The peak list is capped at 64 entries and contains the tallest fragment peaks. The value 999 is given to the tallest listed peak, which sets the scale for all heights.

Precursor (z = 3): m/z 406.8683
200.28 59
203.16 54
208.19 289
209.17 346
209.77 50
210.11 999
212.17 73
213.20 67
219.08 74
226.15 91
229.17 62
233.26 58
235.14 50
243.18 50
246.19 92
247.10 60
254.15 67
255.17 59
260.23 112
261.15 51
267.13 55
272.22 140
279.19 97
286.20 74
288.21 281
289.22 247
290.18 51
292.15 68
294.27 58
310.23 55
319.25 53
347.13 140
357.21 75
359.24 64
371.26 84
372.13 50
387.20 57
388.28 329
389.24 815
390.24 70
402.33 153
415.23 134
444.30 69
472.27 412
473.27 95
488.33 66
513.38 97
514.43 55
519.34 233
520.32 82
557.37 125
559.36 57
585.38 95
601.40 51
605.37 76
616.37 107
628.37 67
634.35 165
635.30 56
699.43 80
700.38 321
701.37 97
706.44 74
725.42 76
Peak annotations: 289.22 [y2], 388.28 [y3], 519.34 [y4], 260.23 [y4++], 634.35 [y5], 286.20 [b2], 415.23 [b3], 208.19 [b3++], 472.27 [b4], 585.38 [b5], 700.38 [b6], 272.22 [y2-NH3], 371.26 [y3-NH3], 616.37 [y5-H2O], 473.27 [b4 M+1], 520.32 [y4 M+1], 635.30 [y5 M+1], 701.37 [b6 M+1]
Proposed sequence: REEGLDMVNR (confidence 0.99)
Modifications: none; Monoisotopic mass: 1217.5823 Da; Intensity explained: 36%; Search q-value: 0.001; Observed mass: 1217.583 Da

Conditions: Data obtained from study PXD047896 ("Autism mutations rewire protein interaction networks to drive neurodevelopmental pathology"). Organism(s): Homo sapiens. Recorded for this sample: method: Orbitrap Fusion Lumos, label-free. Peptides were generated by digestion with trypsin. Precursor fragmentation: HCD. Low-resolution MS/MS; allow 0.5 m/z on fragment masses.